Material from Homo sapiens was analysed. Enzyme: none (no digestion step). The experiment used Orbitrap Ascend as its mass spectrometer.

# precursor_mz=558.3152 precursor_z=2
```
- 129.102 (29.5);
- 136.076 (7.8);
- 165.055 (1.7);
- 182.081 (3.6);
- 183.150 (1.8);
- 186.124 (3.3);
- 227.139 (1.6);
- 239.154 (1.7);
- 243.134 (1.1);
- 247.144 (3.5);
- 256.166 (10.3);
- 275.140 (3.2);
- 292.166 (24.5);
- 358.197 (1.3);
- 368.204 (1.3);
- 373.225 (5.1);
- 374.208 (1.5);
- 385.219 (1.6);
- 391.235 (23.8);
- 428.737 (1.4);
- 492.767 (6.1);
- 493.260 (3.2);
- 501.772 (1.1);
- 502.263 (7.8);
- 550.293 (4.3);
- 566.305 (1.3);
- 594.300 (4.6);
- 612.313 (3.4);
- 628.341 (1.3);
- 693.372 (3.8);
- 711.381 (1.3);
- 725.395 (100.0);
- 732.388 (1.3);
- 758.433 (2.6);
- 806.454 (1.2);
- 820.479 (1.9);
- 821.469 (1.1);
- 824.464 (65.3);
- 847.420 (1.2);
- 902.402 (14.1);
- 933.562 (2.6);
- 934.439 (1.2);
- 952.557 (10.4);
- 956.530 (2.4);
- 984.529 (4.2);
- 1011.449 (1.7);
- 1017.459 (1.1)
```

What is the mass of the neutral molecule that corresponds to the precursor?
The calculation (m/z − 1.00728) × 2 returns 1114.616 Da.

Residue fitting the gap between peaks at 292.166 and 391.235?
The difference is 99.069, which corresponds to valine (V), residue mass 99.068.

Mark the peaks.
- 358.197: y_3 +PEL
- 628.341: y_5 +RN
- 725.395: y_6 +P
- 824.464: y_7 +V
- 952.557: y_8 +K
- 292.166: b_2 +YK
- 391.235: b_3 +V
- 758.433: b_6 +PRN
- 984.529: b_8 +PE
- 492.767: b_8(2+)
- 243.134: y_2-H2O
- 806.454: y_7-H2O
- 275.140: b_2-NH3
- 373.225: b_3-H2O
- 374.208: b_3-NH3
- 956.530: a_8
- 368.204: PRN internal
- 594.300: PRNPE internal
- 136.076: Imm-Y

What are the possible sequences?
YKVPRNPEL, very strong, 99%